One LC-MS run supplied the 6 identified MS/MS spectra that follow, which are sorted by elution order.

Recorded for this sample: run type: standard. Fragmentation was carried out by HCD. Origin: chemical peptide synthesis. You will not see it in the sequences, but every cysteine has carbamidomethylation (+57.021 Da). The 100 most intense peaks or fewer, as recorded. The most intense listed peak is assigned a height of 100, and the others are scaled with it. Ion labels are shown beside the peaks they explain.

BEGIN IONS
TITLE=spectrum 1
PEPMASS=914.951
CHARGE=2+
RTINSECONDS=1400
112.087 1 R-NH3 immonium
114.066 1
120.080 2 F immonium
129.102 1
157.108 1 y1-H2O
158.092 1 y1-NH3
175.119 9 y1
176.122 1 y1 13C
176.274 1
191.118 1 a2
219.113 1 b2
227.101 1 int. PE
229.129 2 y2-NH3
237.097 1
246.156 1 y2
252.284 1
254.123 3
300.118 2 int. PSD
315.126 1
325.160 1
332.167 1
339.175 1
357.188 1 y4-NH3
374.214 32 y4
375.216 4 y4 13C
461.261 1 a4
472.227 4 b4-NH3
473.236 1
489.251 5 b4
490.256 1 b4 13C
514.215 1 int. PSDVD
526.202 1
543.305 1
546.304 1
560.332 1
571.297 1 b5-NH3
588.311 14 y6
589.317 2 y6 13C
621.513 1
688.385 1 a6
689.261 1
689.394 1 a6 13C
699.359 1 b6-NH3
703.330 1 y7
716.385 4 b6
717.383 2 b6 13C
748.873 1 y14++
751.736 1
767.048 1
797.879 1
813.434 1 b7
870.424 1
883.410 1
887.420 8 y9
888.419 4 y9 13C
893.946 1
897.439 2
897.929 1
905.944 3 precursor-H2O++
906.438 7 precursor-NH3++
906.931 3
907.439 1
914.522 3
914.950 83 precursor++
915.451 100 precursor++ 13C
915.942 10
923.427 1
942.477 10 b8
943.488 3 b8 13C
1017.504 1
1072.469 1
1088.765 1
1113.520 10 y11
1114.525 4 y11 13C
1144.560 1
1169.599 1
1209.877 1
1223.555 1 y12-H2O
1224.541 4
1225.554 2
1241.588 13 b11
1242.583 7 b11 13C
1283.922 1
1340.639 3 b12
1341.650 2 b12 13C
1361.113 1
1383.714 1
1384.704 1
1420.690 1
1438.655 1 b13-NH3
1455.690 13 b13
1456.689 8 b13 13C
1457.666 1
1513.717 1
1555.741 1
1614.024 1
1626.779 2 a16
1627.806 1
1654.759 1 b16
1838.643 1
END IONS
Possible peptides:
* FANRVQPEPSDVDGAAR, 0.99

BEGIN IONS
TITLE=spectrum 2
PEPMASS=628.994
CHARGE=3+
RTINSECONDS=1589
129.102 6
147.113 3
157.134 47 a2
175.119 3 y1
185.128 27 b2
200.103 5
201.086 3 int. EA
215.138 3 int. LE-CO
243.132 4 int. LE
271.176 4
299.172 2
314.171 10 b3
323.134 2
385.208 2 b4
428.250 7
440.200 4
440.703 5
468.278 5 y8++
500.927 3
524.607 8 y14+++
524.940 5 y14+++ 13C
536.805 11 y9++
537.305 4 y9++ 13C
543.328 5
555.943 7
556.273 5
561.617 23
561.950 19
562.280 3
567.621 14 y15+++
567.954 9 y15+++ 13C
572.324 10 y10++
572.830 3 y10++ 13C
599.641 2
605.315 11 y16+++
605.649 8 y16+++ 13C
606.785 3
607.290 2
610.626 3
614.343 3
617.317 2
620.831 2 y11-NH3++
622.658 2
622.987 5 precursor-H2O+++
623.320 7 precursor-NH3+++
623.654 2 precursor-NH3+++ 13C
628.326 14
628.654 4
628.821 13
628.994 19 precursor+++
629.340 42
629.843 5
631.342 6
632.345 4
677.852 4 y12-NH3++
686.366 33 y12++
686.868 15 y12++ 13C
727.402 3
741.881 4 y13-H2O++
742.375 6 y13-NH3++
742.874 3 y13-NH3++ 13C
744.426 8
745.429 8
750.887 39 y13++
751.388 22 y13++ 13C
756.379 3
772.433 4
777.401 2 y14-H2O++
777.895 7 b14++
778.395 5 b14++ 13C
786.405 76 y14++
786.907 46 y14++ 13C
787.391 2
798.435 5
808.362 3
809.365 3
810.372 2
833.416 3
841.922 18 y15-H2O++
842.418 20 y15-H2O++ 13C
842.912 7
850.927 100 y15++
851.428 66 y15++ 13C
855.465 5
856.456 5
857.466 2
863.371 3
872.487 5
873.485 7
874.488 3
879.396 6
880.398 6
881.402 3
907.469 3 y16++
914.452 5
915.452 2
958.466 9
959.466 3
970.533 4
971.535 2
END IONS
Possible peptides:
* ALEAENNAHAIYTRVGR, 0.99
Apparently also in the isolation window: LNRECLQPTSAAPISAR/3 at m/z 628.66, with 543.328: y5; 772.433: y8; 873.485: y9; 914.452: b7; 970.533: y10

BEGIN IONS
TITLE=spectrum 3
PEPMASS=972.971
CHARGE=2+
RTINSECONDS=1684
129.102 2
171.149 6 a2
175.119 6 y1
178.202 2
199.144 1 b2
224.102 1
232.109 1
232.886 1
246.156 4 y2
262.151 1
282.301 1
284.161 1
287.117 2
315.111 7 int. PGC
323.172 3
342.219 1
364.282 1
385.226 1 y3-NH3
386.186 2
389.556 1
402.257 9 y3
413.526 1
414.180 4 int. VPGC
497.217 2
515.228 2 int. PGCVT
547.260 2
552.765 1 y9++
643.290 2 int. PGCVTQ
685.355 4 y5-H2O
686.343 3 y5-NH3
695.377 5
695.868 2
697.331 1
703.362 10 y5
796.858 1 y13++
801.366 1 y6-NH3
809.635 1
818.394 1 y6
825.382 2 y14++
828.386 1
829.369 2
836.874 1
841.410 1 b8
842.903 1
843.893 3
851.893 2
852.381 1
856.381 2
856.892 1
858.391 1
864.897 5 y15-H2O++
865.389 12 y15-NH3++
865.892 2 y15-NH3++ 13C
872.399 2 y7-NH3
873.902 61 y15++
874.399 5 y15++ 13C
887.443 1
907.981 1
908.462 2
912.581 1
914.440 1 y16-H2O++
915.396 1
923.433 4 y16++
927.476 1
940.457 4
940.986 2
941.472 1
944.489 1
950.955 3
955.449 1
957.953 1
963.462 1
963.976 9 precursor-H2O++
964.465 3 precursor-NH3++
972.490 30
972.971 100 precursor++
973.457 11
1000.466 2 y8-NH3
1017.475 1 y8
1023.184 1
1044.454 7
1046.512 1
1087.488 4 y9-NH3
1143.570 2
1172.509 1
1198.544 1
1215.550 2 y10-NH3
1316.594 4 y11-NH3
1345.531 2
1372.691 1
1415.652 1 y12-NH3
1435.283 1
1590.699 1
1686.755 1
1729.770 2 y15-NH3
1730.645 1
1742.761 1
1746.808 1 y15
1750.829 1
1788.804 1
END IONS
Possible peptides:
* VVPGCVTQSQADWDRAR, 0.99

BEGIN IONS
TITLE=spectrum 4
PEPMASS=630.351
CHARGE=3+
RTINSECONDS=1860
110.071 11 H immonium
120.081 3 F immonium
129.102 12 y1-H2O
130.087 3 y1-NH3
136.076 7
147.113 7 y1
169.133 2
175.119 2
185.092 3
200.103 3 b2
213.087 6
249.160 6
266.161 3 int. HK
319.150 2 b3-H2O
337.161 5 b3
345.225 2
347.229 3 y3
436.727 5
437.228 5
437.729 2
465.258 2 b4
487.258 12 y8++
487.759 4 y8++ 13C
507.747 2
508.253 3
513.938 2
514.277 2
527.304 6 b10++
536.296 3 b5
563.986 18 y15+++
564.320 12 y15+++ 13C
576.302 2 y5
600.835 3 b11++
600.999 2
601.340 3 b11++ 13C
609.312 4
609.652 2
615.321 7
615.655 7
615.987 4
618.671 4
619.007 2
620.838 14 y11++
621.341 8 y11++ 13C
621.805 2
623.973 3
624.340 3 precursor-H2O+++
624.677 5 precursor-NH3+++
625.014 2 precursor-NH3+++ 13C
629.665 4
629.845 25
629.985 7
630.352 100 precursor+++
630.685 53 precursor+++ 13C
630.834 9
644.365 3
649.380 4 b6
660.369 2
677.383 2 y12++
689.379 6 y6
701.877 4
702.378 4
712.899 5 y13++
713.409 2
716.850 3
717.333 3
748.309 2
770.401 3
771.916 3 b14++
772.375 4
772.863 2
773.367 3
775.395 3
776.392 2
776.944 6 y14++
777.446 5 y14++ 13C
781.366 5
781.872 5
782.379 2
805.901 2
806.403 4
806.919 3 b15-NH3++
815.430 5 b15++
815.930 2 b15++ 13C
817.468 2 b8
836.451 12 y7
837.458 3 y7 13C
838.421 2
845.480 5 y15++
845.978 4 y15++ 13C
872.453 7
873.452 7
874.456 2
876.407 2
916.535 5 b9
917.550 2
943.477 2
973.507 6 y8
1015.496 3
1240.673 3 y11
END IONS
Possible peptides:
* AQHKAIPAVHFINDSLK, 0.99

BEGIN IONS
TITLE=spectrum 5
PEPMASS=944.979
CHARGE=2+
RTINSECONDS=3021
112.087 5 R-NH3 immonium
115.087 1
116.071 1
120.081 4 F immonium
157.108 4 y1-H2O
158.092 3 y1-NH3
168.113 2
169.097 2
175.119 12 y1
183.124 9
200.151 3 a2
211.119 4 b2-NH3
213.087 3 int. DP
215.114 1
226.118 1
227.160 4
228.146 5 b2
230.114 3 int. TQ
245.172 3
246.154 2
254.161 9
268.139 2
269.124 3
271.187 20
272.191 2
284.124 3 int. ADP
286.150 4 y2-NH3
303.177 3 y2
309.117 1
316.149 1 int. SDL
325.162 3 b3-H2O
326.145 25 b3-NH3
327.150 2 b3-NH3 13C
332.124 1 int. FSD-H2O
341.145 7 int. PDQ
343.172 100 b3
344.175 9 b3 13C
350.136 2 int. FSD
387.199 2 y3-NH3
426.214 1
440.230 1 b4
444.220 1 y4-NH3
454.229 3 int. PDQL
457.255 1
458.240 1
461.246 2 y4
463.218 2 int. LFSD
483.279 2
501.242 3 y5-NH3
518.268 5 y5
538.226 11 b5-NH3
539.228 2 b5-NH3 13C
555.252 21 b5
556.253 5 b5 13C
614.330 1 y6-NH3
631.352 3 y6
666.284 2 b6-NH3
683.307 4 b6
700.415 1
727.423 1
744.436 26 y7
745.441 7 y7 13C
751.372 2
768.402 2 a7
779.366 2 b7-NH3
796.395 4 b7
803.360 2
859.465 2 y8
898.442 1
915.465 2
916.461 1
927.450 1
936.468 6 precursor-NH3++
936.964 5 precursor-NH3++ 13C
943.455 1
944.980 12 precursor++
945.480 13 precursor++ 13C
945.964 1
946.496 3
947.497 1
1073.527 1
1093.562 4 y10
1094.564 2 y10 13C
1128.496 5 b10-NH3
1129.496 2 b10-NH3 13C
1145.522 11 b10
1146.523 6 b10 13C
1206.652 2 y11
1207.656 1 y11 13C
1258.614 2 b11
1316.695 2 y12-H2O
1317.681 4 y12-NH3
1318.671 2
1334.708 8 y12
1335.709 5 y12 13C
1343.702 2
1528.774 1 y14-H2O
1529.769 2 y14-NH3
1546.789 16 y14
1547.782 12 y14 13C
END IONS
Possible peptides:
* RADPDQLFSDLLGGTQR, 0.99

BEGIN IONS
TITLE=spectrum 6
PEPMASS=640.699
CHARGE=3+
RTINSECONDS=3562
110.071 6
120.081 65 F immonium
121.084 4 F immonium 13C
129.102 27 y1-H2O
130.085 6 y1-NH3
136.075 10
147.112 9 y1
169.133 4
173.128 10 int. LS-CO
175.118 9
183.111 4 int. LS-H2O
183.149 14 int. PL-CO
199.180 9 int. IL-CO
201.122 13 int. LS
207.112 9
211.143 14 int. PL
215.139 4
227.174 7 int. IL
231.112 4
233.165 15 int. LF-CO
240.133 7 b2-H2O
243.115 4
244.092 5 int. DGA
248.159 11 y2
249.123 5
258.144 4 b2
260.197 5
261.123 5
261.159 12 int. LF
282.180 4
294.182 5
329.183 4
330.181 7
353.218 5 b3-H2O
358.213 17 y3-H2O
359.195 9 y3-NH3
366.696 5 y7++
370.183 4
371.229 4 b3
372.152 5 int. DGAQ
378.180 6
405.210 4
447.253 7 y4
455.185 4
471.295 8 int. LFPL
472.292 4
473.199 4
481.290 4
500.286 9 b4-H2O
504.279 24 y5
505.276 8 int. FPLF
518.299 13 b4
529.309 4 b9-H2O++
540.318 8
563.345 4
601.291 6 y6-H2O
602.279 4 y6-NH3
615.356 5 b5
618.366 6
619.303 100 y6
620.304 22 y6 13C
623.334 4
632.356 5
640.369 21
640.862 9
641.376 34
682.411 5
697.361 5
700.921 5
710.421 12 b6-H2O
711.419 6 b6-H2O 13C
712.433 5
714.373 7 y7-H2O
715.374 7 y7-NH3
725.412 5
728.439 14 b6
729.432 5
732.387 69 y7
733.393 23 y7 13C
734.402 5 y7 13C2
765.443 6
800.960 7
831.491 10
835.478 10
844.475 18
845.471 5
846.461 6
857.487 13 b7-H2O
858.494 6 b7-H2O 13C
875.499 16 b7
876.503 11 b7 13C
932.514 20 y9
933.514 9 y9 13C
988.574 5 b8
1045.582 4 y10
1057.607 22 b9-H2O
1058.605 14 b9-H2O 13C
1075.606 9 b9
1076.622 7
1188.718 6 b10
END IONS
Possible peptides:
* EKLFPLFLSILDGAQTK, 0.99